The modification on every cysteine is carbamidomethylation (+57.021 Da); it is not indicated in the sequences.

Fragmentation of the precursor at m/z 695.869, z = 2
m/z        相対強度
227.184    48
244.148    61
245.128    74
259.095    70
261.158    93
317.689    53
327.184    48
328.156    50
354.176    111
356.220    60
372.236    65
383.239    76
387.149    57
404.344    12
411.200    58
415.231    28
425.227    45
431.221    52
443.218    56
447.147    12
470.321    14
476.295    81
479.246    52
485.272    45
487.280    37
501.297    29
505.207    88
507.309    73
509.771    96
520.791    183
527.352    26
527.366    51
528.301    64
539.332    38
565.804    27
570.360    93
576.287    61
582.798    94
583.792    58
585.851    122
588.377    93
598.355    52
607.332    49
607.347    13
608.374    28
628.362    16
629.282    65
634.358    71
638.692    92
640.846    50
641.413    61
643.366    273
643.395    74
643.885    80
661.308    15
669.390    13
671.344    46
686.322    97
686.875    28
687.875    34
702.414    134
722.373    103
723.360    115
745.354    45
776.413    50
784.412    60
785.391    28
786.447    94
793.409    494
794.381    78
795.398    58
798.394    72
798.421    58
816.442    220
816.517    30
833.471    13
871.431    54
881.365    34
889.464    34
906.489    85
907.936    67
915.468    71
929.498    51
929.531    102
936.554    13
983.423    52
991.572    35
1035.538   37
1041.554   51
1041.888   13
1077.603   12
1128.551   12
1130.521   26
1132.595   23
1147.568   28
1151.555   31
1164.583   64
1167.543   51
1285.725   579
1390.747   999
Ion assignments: 261.158 -> y2 +NK | 476.295 -> y4 +SK | 607.332 -> y5 +M | 722.373 -> y6 +D | 793.409 -> y7 +A | 906.489 -> y8 +L | 1035.538 -> y9 +E | 1164.583 -> y10 +E | 582.798 -> y10 2+ | 356.220 -> b3 +LIE | 485.272 -> b4 +E | 598.355 -> b5 +L | 669.390 -> b6 +A | 784.412 -> b7 +D | 915.468 -> b8 +M | 565.804 -> b10 2+ +SK | 889.464 -> y8-NH3 | 570.360 -> a5 | 686.875 -> p-H2O 2+ | 1390.747 -> p
Suggested sequence: LIEELADMSKNK (prob. 90%)
Mods: none
Molecular formula: C59H103N15O21S
Theoretical neutral mass: 1389.7174 Da
Bonds covered: 8 of 11
Neutral mass: 1389.723 Da
Stretches of unproven order: S9-K10, N11-K12

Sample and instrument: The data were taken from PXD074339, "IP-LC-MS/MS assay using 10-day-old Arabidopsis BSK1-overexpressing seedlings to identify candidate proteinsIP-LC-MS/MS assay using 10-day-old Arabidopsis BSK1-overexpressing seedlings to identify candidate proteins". The material is from Arabidopsis thaliana. Conditions of this sample: material: seedlings; time: 10 days; extract: anti-GFP immunoprecipitation. The digesting enzyme was trypsin. Setup: timsTOF Pro, CID.